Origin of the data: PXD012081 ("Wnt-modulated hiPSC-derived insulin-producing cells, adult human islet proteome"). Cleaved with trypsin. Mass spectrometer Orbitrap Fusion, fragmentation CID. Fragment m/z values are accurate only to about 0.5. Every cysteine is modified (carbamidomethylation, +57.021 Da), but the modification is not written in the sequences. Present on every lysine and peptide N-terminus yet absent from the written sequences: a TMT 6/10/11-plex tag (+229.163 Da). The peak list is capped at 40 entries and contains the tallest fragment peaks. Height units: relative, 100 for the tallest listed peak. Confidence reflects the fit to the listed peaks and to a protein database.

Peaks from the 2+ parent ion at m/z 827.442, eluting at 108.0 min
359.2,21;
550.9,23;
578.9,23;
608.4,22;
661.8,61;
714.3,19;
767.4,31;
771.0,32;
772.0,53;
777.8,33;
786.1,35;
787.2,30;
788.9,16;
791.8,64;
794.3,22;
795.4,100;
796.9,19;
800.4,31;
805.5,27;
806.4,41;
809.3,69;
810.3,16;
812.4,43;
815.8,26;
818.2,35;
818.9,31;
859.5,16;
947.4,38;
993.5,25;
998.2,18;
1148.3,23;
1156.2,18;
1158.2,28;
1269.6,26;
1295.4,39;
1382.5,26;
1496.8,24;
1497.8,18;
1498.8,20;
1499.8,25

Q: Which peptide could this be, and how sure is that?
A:
1. EFGSSQQYLLPR: very strong

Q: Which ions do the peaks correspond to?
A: 359.2 [b1], 818.2 [precursor-H2O^2+], 993.5 [b7], 1148.3 [y10], 1156.2 [b8], 1269.6 [b9], 1295.4 [y11], 1382.5 [b10]

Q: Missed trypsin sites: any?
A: Zero.